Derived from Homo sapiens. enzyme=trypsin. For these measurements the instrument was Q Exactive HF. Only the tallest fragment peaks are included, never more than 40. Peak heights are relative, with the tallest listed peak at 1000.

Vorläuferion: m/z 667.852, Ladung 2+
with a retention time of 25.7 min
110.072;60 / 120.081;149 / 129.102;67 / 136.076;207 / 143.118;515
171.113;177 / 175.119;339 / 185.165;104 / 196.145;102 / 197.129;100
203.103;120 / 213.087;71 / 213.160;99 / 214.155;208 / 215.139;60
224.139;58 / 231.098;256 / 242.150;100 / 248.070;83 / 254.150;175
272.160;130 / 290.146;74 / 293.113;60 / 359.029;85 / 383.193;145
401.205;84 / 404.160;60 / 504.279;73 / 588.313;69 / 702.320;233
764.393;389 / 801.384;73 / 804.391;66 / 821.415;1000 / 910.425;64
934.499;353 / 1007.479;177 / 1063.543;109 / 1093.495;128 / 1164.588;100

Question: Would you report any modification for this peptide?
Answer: The answer is no.

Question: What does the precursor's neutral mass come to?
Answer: 1333.689 Da, obtained as 2 × (m/z − 1.00728).

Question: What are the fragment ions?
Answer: 175.12 [y1 +R]; 290.15 [y2 +D]; 504.28 [y4 +TL]; 764.39 [y6 +PY]; 821.42 [y7 +G]; 934.50 [y8 +L]; 1063.54 [y9 +E]; 1164.59 [y10 +T]; 171.11 [b2 +GI]; 272.16 [b3 +T]; 401.21 [b4 +E]; 804.39 [y7-NH3]; 254.15 [b3-H2O]; 383.19 [b4-H2O]; 143.12 [a2]; 197.13 [int. IT-H2O]; 203.10 [int. TE-CO]; 213.09 [int. TE-H2O]; 215.14 [int. IT]; 231.10 [int. TE]; 136.08 [imm. Y]

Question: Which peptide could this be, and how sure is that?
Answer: GITELGPYTLDR, probability 99%